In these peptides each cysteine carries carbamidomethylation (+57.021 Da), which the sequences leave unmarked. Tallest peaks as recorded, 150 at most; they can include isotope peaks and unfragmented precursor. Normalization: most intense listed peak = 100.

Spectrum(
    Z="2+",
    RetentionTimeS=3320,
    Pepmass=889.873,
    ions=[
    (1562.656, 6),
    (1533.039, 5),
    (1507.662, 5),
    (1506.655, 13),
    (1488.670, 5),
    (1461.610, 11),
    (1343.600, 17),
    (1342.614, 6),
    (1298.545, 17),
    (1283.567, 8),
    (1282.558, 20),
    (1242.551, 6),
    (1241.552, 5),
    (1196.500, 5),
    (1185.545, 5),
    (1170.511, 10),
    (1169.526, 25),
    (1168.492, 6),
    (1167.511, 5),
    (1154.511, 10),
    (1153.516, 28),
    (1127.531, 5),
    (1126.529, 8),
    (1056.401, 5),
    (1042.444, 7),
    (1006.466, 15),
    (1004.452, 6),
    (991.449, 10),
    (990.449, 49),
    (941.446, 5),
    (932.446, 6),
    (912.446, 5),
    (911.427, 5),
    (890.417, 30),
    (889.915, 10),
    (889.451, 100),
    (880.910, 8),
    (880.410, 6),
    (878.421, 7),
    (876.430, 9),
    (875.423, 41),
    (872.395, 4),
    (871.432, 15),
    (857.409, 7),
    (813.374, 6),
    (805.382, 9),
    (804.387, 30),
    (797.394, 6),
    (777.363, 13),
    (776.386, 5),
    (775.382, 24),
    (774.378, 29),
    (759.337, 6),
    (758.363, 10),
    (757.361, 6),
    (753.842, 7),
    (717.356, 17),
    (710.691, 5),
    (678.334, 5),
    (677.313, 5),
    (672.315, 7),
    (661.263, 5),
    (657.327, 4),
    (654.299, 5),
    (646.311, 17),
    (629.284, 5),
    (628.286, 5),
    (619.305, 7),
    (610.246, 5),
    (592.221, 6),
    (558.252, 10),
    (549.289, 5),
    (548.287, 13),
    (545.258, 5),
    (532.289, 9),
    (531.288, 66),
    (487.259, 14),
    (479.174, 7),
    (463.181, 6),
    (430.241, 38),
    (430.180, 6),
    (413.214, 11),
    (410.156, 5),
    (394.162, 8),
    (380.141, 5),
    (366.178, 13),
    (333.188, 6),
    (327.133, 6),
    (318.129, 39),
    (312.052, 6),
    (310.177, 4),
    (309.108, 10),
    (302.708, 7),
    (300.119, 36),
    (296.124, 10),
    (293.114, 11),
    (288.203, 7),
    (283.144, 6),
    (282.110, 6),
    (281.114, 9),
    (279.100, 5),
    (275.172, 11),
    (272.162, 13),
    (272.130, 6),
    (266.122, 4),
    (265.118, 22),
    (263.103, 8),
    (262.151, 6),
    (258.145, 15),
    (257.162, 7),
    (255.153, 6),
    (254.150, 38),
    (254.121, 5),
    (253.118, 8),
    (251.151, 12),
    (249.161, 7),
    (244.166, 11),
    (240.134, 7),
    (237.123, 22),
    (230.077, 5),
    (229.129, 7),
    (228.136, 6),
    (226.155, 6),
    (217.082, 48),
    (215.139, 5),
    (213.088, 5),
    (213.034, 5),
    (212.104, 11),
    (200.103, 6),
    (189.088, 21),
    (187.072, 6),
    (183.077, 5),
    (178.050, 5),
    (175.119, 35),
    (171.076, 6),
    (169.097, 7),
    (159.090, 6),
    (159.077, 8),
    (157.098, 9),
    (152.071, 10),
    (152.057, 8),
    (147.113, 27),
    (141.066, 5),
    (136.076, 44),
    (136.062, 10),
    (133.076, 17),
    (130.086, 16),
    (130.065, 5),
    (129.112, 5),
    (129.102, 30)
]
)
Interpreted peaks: -
Candidate peptides: no confident match
Observed mass: 1777.731 Da

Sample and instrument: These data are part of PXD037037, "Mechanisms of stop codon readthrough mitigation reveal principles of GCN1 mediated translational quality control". Species listed for the study: Caenorhabditis elegans and Homo sapiens. Proteins were digested with trypsin. Fragmentation by HCD; spectra measured on Q Exactive HF.